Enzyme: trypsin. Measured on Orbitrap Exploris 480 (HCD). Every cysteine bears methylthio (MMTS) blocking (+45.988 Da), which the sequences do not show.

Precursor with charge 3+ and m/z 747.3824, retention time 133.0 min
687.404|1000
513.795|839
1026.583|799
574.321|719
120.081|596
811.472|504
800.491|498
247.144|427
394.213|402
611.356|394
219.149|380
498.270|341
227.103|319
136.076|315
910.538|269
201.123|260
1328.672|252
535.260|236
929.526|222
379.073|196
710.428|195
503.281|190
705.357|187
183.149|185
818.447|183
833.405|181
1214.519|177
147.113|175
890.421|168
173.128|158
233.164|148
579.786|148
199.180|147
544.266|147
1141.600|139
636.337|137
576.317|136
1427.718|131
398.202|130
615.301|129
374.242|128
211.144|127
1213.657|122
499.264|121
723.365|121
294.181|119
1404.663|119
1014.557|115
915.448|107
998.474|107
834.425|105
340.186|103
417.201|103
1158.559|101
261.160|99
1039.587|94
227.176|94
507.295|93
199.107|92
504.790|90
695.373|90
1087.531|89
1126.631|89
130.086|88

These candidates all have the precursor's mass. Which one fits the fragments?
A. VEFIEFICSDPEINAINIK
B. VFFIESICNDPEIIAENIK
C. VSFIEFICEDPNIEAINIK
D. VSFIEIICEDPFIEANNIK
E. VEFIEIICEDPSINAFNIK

Answer B: VFFIESICNDPEIIAENIK. Matched b and y ions: 4 for A, 17 for B, 7 for C, 2 for D and 3 for E.

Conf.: fairly high, 90%
Labelled peaks:
687.404 → y6
513.795 → y9(2+)
1026.583 → y9
574.321 → y5
120.081 → imm. F
800.491 → y7
247.144 → b2
394.213 → b3
219.149 → a2
227.103 → internal-PE
201.123 → internal-SI
929.526 → y8
379.073 → internal-CND
503.281 → y4
705.357 → b6-H2O
818.447 → b7-H2O
1214.519 → b10
147.113 → y1
173.128 → internal-SI-CO
233.164 → internal-FI-CO
199.180 → internal-II-CO
1141.600 → y10
636.337 → b5
374.242 → y3
723.365 → b6
1404.663 → y12
915.448 → y16-NH3(2+)
340.186 → internal-PEI
261.160 → internal-FI
227.176 → internal-II
507.295 → b4
199.107 → internal-PE-CO
504.790 → y9-H2O(2+)
695.373 → a6
130.086 → y1-NH3